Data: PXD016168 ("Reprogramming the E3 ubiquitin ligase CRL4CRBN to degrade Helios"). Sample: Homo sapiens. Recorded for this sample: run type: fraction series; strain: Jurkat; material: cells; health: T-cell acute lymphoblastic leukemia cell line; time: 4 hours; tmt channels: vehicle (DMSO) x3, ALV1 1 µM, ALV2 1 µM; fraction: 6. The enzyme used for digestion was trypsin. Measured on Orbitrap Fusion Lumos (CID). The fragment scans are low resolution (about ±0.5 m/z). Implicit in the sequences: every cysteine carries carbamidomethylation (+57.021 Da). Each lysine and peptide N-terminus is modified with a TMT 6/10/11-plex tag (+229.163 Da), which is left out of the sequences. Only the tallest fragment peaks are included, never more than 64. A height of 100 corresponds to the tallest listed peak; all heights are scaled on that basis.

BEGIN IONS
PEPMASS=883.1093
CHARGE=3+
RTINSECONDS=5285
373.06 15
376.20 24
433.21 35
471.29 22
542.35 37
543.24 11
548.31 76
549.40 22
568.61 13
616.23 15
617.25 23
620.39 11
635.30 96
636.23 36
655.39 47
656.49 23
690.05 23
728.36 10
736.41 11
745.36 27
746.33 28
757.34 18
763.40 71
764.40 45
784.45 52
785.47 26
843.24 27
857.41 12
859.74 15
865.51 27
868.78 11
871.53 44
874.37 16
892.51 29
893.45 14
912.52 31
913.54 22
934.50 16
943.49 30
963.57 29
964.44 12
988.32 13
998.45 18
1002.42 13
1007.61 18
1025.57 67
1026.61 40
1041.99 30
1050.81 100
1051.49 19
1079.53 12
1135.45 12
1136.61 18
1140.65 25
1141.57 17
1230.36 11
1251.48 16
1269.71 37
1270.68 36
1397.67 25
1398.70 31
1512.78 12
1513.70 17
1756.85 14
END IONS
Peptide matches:
- QLALEQLDEQDGDAEQSN[Deamidated]GK (0.98)
Modified residues: deamidation on N18 | Chemical formula: C104[13C]8H181N27[15N]2O44 | Calculated mass: 2646.3026 Da | Error: +1.3 ppm | Intensity explained: 74% | Protein: Ubiquitin carboxyl-terminal hydrolase 48 (USP48, Q86UV5) | Location: 604-623 | Precursor neutral mass: 2646.306 Da | Order not shown by the fragments: Q1-L2, G12-D13
Peak labels: 1050.81: b17^2+, 635.30: y4, 548.31: y3, 763.40: y5, 1025.57: b7, 784.45: b5, 655.39: b4, 764.40: y5 isotope, 1026.61: b7 isotope, 1269.71: b9, 542.35: b3, 636.23: y4 isotope, 1270.68: b9 isotope, 433.21: y2, 912.52: b6, 892.51: y6, 963.57: y7, 746.33: y5-17, 843.24: b13^2+, 745.36: y5-18 or y12-18^2+, 1140.65: b8, 1397.67: b10, 376.20: y1, 656.49: b4 isotope, 690.05: y11^2+, 913.54: b6 isotope, 549.40: y3 isotope, 471.29: b2, 1007.61: b7-18, 1136.61: b19^2+ or y19-18^2+, 757.34: b11^2+, 1141.57: b8 isotope, 874.37: y6-18, 893.45: y6 isotope, 1512.78: b11, 964.44: y7 isotope, 1135.45: y9, 868.78: y14^2+, 543.24: b3 isotope